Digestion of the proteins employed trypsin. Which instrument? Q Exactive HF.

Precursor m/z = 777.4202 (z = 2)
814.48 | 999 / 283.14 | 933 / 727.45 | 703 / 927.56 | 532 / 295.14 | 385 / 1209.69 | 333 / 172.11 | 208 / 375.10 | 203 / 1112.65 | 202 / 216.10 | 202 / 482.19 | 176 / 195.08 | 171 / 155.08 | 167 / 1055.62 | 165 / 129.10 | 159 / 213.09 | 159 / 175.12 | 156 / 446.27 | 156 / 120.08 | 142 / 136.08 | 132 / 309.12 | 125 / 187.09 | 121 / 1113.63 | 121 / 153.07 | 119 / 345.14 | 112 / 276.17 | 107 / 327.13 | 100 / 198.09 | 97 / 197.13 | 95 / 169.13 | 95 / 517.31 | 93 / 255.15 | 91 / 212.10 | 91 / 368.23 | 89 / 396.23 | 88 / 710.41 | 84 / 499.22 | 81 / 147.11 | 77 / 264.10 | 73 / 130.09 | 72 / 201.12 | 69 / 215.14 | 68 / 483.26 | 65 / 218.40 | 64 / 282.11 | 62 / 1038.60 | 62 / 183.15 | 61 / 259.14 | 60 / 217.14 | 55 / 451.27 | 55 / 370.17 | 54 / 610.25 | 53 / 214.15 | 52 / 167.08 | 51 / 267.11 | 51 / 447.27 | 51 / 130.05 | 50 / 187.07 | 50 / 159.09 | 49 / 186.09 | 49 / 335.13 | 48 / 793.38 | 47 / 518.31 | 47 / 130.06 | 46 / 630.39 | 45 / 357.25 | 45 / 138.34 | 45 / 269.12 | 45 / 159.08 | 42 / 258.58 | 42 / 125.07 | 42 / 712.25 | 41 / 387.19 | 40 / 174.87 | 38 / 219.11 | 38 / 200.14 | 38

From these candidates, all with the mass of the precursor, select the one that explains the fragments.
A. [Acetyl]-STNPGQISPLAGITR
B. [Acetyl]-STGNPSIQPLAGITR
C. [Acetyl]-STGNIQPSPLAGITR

A - [Acetyl]-STNPGQISPLAGITR. In terms of matched b and y ions, the counts are 14 for A, 9 for B and 8 for C.

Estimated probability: 99%
Peak identities: 175.12 y1, 276.17 y2, 446.27 y4, 517.31 y5, 630.39 y6, 727.45 y7, 814.48 y8, 927.56 y9, 1055.62 y10, 1112.65 y11, 1209.69 y12, 130.05 b1, 345.14 b3, 499.22 b5, 259.14 y2-NH3, 710.41 y7-NH3, 1038.60 y10-NH3, 213.09 b2-H2O, 327.13 b3-H2O, 482.19 b5-NH3, 610.25 b6-NH3, 155.08 int PG, 186.09 int GQ, 197.13 int IT-H2O, 198.09 int TN-H2O, 201.12 int IS, 212.10 int NP, 215.14 int IT, 216.10 int TN, 269.12 int NPG, 283.14 int PGQ, 370.17 int TNPG, 396.23 int PGQI, 483.26 int PGQIS